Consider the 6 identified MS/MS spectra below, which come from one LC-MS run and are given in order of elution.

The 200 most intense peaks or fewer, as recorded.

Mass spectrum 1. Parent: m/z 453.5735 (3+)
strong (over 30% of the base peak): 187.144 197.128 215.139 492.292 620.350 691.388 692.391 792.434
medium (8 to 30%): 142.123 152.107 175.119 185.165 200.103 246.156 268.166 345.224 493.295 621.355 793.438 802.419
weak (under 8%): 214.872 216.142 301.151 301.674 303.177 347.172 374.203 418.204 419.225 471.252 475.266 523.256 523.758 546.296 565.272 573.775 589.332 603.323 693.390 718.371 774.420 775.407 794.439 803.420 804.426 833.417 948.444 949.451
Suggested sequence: VITPDTWKDGAR, probability 90%
Modifications: none
Formula: C60H95N17O19
Intensity explained: 11%
Source protein: Cysteine-rich PDZ-binding protein (Cript, O70333)
Annotated peaks:
  175.119 y1
  246.156 y2
  303.177 y3
  418.204 y4
  546.296 y5
  833.417 y7
  948.444 y8
  523.256 y9(2+)
  573.775 y10(2+)
  471.252 b8(2+)
  565.272 y10-NH3(2+)
  185.165 a2
  523.758 y9(2+) M+1
  949.451 y8 M+1
Apparently also in the isolation window: LTAQFVAR (2+, m/z 453.26): b2 215.139, y3 345.224, y4 492.292, y5 620.350, y6 691.388, y7 792.434

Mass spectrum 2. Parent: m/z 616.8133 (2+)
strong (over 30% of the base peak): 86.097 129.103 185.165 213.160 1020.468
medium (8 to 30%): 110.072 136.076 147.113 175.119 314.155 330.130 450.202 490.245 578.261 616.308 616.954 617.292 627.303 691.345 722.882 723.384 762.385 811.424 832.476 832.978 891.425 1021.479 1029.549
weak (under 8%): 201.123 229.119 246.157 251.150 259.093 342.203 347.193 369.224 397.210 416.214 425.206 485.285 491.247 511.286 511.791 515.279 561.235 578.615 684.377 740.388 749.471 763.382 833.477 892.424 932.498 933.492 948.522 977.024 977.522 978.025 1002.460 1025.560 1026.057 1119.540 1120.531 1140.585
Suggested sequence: LVEEAIQCAEK, probability 99%
Modifications: none
Formula: C52H89N13O19S
Intensity explained: 58%
Source protein: Enoyl-CoA hydratase, mitochondrial (Echs1, Q8BH95)
Annotated peaks:
  147.113 y1
  347.193 y3
  450.202 y4
  578.261 y5
  691.345 y6
  762.385 y7
  891.425 y8
  1020.468 y9
  1119.540 y10
  213.160 b2
  342.203 b3
  129.103 y1-H2O
  561.235 y5-NH3
  1002.460 y9-H2O
  185.165 a2
  201.123 VE-CO internal
  229.119 VE internal
  259.093 EE internal
  330.130 EEA internal
  86.097 immonium L/I
  763.382 y7 M+1
  892.424 y8 M+1
  1021.479 y9 M+1

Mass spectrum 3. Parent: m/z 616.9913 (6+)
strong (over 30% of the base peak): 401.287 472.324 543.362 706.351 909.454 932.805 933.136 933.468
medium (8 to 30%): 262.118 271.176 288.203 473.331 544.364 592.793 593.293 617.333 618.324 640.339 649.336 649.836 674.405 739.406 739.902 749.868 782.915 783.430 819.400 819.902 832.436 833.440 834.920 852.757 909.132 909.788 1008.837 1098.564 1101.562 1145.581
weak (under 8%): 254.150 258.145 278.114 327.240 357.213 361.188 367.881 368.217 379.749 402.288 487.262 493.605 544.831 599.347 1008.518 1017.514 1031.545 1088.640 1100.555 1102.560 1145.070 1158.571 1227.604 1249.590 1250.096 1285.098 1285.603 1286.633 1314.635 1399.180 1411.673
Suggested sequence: VKETCQQLVEKPKDADSLFEHELGALNMAALLR, probability 90%
Modifications: none
Formula: C161H266N44O51S2
Intensity explained: 44%
Source protein: Zinc finger CCCH domain-containing protein 13 (Zc3h13, E9Q784)
Annotated peaks:
  288.203 y2
  401.287 y3
  472.324 y4
  543.362 y5
  674.405 y6
  357.213 b3
  1158.571 b10
  1145.070 b20(2+)
  909.132 b24(3+)
  932.805 b25(3+)
  1008.518 b27(3+)
  271.176 y2-NH3
  258.145 KE internal
  402.288 y3 M+1
  473.331 y4 M+1
  544.364 y5 M+1
  933.136 b25(3+) M+1
  933.468 b25(3+) M+2
  1145.581 b20(2+) M+1

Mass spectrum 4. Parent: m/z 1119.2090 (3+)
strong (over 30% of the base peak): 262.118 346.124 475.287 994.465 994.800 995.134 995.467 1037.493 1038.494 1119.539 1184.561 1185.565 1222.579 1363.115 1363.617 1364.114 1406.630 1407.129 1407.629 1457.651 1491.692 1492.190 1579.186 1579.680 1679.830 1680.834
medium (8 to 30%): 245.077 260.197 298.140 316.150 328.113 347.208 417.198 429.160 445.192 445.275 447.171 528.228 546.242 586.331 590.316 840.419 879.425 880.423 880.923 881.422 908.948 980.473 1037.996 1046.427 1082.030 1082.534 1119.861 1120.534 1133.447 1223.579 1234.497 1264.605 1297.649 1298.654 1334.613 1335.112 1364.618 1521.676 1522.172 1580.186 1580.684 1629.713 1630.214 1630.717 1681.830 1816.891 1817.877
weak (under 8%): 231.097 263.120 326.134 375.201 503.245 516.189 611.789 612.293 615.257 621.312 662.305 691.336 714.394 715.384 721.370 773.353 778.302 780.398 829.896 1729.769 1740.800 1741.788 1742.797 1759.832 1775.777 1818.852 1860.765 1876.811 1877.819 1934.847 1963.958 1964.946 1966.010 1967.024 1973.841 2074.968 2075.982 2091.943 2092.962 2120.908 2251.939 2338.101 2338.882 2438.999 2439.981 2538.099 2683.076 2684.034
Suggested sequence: GGFLPPEEIKERFDSNCITPGTEFMDNLAK, probability 90%
Modifications: none
Formula: C148H227N37O48S2
Intensity explained: 9%
Source protein: 5'-3' exoribonuclease 2 (Xrn2, Q9DBR1)
Annotated peaks:
  445.275 y4
  691.336 y6
  1222.579 y11
  611.789 y11(2+)
  662.305 y12(2+)
  1740.800 y16
  262.118 b3
  375.201 b4
  1816.891 b16
  908.948 b16(2+)
  1521.676 y14-H2O
  590.316 b11-H2O(2+)
  347.208 a4
  263.120 b3 M+1
  612.293 y11(2+) M+1
  1223.579 y11 M+1
  1741.788 y16 M+1
  1742.797 y16 M+2

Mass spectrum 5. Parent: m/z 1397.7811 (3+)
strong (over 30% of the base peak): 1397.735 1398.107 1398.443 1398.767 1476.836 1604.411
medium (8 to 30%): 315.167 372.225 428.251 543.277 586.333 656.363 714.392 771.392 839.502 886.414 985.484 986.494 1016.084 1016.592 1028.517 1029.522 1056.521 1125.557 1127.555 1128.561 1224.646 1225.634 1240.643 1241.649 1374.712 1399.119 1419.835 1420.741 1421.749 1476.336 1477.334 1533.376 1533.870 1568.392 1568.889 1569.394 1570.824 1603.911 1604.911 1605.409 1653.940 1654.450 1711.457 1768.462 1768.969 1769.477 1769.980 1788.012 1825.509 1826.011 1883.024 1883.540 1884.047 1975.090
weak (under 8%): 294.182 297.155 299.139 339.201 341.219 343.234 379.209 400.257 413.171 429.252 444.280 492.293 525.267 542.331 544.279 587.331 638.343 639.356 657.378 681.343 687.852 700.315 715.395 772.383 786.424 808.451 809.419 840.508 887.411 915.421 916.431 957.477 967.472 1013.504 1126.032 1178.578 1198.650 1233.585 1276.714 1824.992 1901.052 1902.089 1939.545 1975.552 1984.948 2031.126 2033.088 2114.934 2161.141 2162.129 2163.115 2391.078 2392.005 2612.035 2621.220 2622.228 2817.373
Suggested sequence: GKEIDIDDVAAINPELLQLLPLRPKDSLPLQENVTVPK, probability 90%
Modifications: none
Formula: C188H316N48O59
Intensity explained: 42%
Source protein: Kinesin-like protein KIF2C (Kif2c, Q922S8)
Annotated peaks:
  343.234 y3
  444.280 y4
  786.424 y7
  2031.126 y18
  1016.084 y18(2+)
  1476.336 y26(2+)
  1568.392 y28(2+)
  1603.911 y29(2+)
  1768.462 y32(2+)
  315.167 b3
  428.251 b4
  543.277 b5
  656.363 b6
  771.392 b7
  886.414 b8
  985.484 b9
  1056.521 b10
  1127.555 b11
  1240.643 b12
  2161.141 b20
  1824.992 b33(2+)
  297.155 b3-H2O
  525.267 b5-H2O
  638.343 b6-H2O
  967.472 b9-H2O
  400.257 a4
  339.201 PLQ internal
  429.252 b4 M+1
  544.279 b5 M+1
  887.411 b8 M+1
  986.494 b9 M+1
  1016.592 y18(2+) M+1
  1128.561 b11 M+1
  1241.649 b12 M+1
  1476.836 y26(2+) M+1
  1477.334 y26(2+) M+2
  1568.889 y28(2+) M+1
  1569.394 y28(2+) M+2
  1604.411 y29(2+) M+1
  1604.911 y29(2+) M+2
  1605.409 y29(2+) M+3
  1768.969 y32(2+) M+1
  1769.477 y32(2+) M+2
  1769.980 y32(2+) M+3
  1825.509 b33(2+) M+1
  1826.011 b33(2+) M+2
  2162.129 b20 M+1
  2163.115 b20 M+2

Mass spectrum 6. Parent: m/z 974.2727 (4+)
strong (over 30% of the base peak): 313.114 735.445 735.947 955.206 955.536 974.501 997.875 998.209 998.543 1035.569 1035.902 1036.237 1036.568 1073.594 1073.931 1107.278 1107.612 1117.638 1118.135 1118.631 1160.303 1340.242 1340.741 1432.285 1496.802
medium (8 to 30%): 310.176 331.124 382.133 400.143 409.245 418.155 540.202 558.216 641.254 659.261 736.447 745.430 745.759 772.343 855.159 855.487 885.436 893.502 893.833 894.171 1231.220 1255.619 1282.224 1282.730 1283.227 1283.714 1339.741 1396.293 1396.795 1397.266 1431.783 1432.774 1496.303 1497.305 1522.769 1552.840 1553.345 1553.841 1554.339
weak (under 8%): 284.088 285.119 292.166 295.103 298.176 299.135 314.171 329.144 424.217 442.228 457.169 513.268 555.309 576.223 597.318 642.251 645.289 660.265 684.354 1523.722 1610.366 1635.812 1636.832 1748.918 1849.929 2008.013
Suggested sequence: DGSASGTTLLEALDCILPPTRPTDKPLRLPLQDVYK, probability 90%
Modifications: none
Formula: C172H285N45O55S
Intensity explained: 71%
Source protein: Elongation factor 1-alpha 1 (Eef1a1, P10126)
Annotated peaks:
  310.176 y2
  409.245 y3
  735.445 y12(2+)
  1117.638 y19(2+)
  745.430 y19(3+)
  1282.224 y22(2+)
  855.159 y22(3+)
  1339.741 y23(2+)
  893.502 y23(3+)
  1396.293 y24(2+)
  1431.783 y25(2+)
  1496.303 y26(2+)
  997.875 y26(3+)
  1552.840 y27(2+)
  1035.569 y27(3+)
  331.124 b4
  418.155 b5
  576.223 b7
  292.166 y2-H2O
  313.114 b4-H2O
  400.143 b5-H2O
  457.169 b6-H2O
  558.216 b7-H2O
  659.261 b8-H2O
  772.343 b9-H2O
  885.436 b10-H2O
  314.171 LEA internal
  442.228 PTDK internal
  660.265 b8-H2O M+1
  735.947 y12(2+) M+1
  736.447 y12(2+) M+2
  745.759 y19(3+) M+1
  855.487 y22(3+) M+1
  893.833 y23(3+) M+1
  894.171 y23(3+) M+2
  998.209 y26(3+) M+1
  998.543 y26(3+) M+2
  1035.902 y27(3+) M+1
  1036.237 y27(3+) M+2
  1036.568 y27(3+) M+3
  1118.135 y19(2+) M+1
  1118.631 y19(2+) M+2
  1282.730 y22(2+) M+1
  1283.227 y22(2+) M+2
  1340.242 y23(2+) M+1
  1340.741 y23(2+) M+2
  1396.795 y24(2+) M+1
  1432.285 y25(2+) M+1
  1496.802 y26(2+) M+1
  1497.305 y26(2+) M+2
  1553.345 y27(2+) M+1
  1553.841 y27(2+) M+2
  1554.339 y27(2+) M+3

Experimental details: Organism: Mus musculus. Recorded for this sample: material: nuclear extract; extract: GFP-trap immunoprecipitate. The proteins had been digested by trypsin. Instrument = Q Exactive HF-X; fragmentation = HCD.